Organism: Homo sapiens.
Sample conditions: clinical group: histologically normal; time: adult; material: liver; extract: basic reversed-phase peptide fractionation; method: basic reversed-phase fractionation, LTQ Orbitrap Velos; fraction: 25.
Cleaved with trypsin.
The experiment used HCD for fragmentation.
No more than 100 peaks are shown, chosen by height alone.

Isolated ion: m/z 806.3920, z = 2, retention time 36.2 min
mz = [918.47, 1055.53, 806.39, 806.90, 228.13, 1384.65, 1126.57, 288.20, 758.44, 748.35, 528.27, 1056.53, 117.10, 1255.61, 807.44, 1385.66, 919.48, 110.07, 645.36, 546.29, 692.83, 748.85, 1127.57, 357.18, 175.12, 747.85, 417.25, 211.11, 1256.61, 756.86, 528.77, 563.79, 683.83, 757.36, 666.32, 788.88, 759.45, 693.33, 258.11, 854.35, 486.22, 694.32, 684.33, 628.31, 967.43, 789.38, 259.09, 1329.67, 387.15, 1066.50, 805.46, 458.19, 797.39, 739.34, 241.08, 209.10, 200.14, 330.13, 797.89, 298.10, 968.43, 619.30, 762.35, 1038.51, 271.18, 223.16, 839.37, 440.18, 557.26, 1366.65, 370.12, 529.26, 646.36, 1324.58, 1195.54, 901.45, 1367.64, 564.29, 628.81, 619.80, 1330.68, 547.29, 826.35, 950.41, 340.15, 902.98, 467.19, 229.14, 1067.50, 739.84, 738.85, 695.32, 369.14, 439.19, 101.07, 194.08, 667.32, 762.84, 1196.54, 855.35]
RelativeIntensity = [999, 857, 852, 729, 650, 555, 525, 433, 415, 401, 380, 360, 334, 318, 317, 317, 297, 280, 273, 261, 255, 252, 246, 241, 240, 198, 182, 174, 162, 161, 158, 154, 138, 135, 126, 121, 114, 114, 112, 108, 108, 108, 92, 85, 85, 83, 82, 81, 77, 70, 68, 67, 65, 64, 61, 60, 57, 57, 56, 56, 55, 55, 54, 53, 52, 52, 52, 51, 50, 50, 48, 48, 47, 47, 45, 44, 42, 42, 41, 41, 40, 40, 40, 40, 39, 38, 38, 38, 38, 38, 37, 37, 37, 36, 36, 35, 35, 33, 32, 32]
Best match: VQEEAHC(cam)LVEELR
Estimated probability: 0.99
Modified residues: carbamidomethylation on C7; Matched intensity: 90%; Cleavages seen: 12 of 12; Taxon: Homo sapiens; Neutral mass: 1610.769 Da; Stretches of unproven order: none
Annotated peaks: 101.07 = imm(Q), 110.07 = imm(H), 175.12 = y1, 200.14 = a2, 209.10 = int(AH), 211.11 = b2-NH3, 228.13 = b2, 229.14 = b2 iso1, 241.08 = int(EE-H2O), 258.11 = int(QE), 259.09 = int(EE), 271.18 = y2-NH3, 288.20 = y2, 298.10 = int(HC(cam)), 330.13 = int(EEA), 340.15 = b3-NH3, 357.18 = b3, 369.14 = int(AHC(cam)), 387.15 = int(QEE), 417.25 = y3, 458.19 = int(QEEA), 467.19 = int(EEAH), 486.22 = b4, 528.27 = y8(2+), 528.77 = y8(2+) iso1, 529.26 = y4-NH3, 546.29 = y4, 547.29 = y4 iso1, 557.26 = b5, 563.79 = y9(2+), 564.29 = y9(2+) iso1, 619.30 = y10-H2O(2+), 619.80 = y10-H2O(2+) iso1, 628.31 = y10(2+), 628.81 = y10(2+) iso1, 645.36 = y5, 646.36 = y5 iso1, 666.32 = a6, 667.32 = a6 iso1, 683.83 = y11-H2O(2+), 684.33 = y11-H2O(2+) iso1, 692.83 = y11(2+), 693.33 = y11(2+) iso1, 694.32 = b6, 695.32 = b6 iso1, 747.85 = y12-H2O(2+), 748.35 = y12-NH3(2+), 748.85 = y12-NH3(2+) iso1, 756.86 = y12(2+), 757.36 = y12(2+) iso1, 758.44 = y6, 759.45 = y6 iso1, 797.39 = precursor-H2O(2+), 797.89 = precursor-H2O(2+) iso1, 806.39 = precursor(2+), 806.90 = precursor(2+) iso1, 826.35 = a7, 854.35 = b7, 855.35 = b7 iso1, 901.45 = y7-NH3, 918.47 = y7, 919.48 = y7 iso1, 950.41 = b8-NH3, 967.43 = b8, 1038.51 = y8-NH3, 1055.53 = y8, 1056.53 = y8 iso1, 1066.50 = b9, 1067.50 = b9 iso1, 1126.57 = y9, 1127.57 = y9 iso1, 1195.54 = b10, 1196.54 = b10 iso1, 1255.61 = y10, 1256.61 = y10 iso1, 1324.58 = b11, 1366.65 = y11-H2O, 1384.65 = y11, 1385.66 = y11 iso1